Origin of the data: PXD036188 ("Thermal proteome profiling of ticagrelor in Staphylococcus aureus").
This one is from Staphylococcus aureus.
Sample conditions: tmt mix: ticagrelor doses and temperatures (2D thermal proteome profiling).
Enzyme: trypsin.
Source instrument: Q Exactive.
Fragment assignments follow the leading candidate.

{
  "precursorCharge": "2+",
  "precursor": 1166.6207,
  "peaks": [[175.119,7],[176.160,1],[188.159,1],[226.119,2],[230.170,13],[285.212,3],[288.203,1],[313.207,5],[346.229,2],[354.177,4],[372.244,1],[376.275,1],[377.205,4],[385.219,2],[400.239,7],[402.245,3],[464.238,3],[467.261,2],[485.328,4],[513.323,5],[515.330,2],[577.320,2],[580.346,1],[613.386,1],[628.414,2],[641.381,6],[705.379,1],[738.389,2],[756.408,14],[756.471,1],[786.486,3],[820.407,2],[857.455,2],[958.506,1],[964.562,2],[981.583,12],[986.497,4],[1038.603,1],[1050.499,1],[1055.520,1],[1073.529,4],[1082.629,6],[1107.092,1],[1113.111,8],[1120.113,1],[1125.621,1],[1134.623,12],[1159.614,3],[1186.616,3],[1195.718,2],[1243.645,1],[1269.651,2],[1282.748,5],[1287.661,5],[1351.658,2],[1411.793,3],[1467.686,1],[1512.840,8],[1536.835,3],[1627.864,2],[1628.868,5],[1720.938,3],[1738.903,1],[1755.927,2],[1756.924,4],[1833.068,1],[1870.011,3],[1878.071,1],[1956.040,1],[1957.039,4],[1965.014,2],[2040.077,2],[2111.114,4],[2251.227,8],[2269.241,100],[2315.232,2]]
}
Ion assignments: y(1) 175.119 | y(2) 288.203 | y(3) 402.245 | y(4) 515.330 | y(5) 628.414 | y(6) 756.471 | y(8) 981.583 | y(9) 1082.629 | y(10) 1195.718 | y(11) 1282.748 | y(12) 1411.793 | y(13) 1512.840 | y(14) 1627.864 | y(15) 1755.927 | y(17) 1956.040 | b(1) 377.205 | b(2) 464.238 | b(3) 577.320 | b(4) 705.379 | b(5) 820.407 | b(7) 1050.499 | b(10) 1351.658 | y(3)-NH3 385.219 | y(8)-NH3 964.562 | y(15)-NH3 1738.903 | b(2)-CH4SO 400.239 | b(3)-CH4SO 513.323 | b(4)-CH4SO 641.381 | b(5)-CH4SO 756.408 | b(6)-CH4SO 857.455 | b(7)-CH4SO 986.497 | b(8)-CH4SO 1073.529 | b(9)-CH4SO 1186.616 | b(10)-CH4SO 1287.661 | precursor-CH4SO++ 1134.623 | internal-PQQ 354.177 | internal-PQQL 467.261 | internal-PQQLI 580.346 | whole tag 230.170 | y(15) isotope 1756.924
Top hit: [+229.1629]-M[+15.9949]SIQDTESITPQQLINIR
Reliability: very high
Mods: a TMT 6/10/11-plex tag on the N-terminus and oxidation on M1; Molecular formula: C96[13C]4H171N26[15N]O34S; Share of listed intensity explained: 47%; Bonds covered: 16 of 17; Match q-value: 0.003; Protein's organism: Staphylococcus aureus; Observed mass: 2331.227 Da; Order taken from the database: P11-Q12